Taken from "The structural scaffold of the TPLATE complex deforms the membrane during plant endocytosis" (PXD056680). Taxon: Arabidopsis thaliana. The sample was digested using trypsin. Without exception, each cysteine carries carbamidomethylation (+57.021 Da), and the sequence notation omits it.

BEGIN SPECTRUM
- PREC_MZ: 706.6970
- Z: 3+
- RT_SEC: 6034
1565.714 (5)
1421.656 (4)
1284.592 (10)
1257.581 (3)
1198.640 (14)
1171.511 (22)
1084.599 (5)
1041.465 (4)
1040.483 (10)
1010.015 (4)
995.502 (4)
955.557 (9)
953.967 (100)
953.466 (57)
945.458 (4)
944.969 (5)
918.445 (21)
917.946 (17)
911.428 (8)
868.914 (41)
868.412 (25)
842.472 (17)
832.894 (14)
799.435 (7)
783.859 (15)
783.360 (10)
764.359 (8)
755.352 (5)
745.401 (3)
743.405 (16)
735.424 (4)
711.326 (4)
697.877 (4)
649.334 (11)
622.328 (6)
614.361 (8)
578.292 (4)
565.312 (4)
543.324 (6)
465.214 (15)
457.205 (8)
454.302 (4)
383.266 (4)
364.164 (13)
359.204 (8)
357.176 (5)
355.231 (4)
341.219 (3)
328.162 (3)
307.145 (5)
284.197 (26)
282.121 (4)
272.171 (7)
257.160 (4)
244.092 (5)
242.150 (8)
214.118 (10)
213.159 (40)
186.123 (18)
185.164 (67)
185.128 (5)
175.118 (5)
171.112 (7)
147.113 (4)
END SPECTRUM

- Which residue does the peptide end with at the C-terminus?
  The residue is lysine (K).

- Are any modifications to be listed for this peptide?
  None.

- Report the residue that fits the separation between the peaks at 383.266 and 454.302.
  Between the peaks lies a gap of 71.036, matching alanine (A), for which the residue mass is 71.037.

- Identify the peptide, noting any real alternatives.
  1. VIAVAVGSHIMEFDALTGCK: very high, 99%

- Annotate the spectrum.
  y1 (147.113), internal AV (171.112), internal IA (185.128), a2 (185.164), b2 (213.159), internal AVA (242.150), internal GSH (282.121), b3 (284.197), y2 (307.145), internal AVAV (341.219), internal IAVA (355.231), y3 (364.164), b4 (383.266), b5 (454.302), y4 (465.214), y5 (578.292), y6 (649.334), y12++ (711.326), y7 (764.359), y14++ (783.360), y14++ isotope (783.859), y15++ (832.894), y16++ (868.412), y16++ isotope (868.914), y8 (911.428), y17++ (917.946), y17++ isotope (918.445), y18++ (953.466), y18++ isotope (953.967), y19++ (1010.015), y9 (1040.483), y10 (1171.511), y11 (1284.592), y12 (1421.656), y14 (1565.714)

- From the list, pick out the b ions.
  b2, b3, b4 and b5.